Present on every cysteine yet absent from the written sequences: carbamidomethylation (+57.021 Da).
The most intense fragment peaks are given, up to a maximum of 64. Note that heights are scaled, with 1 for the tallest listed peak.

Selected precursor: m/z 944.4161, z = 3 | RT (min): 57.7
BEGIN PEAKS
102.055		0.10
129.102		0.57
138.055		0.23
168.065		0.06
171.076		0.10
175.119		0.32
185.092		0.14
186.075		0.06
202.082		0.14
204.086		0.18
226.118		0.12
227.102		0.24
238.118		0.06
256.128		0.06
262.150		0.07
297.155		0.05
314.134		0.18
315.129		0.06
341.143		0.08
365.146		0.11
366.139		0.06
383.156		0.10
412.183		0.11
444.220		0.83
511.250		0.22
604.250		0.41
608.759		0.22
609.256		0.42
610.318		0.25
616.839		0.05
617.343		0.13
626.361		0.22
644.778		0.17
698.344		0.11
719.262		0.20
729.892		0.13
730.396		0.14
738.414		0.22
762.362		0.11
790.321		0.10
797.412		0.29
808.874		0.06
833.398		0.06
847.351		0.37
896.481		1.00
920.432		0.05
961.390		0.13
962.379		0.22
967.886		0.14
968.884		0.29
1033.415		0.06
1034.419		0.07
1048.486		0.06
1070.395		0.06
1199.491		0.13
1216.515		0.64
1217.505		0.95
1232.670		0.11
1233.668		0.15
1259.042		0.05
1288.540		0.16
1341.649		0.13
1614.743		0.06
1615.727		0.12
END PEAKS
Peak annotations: 175.119 -> y1 | 444.220 -> y4 | 604.250 -> y5 | 790.321 -> y6 | 847.351 -> y7 | 962.379 -> y8 | 1033.415 -> y9 | 1217.505 -> y11 | 609.256 -> y11(2+) | 1288.540 -> y12 | 644.778 -> y12(2+) | 698.344 -> b7 | 797.412 -> b8 | 896.481 -> b9 | 1614.743 -> b16 | 1199.491 -> y11-H2O | 185.092 -> int PS | 226.118 -> int PQ | 227.102 -> int PE | 238.118 -> int APS-H2O | 256.128 -> int APS | 314.134 -> int PES | 315.129 -> int QDA | 341.143 -> int PQD | 412.183 -> int PQDA | 511.250 -> int PQDAV | 610.318 -> int PQDAVV | 102.055 -> E immonium | 1034.419 -> y9 13C
Matches:
  SAKPQDAVVPESSSCAPSAN[Deamidated]GWCPGDR: 90%
Chemical formula: C116H179N35O44S2 | Precursor mass error: -0.8 ppm | Cleavages seen: 12 of 26 | Protein: Ubiquitin carboxyl-terminal hydrolase 36 (USP36, Q9P275) | Precursor neutral mass: 2830.226 Da

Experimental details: The origin of the sample is Homo sapiens. Cleaved with trypsin. Fragmentation used: HCD.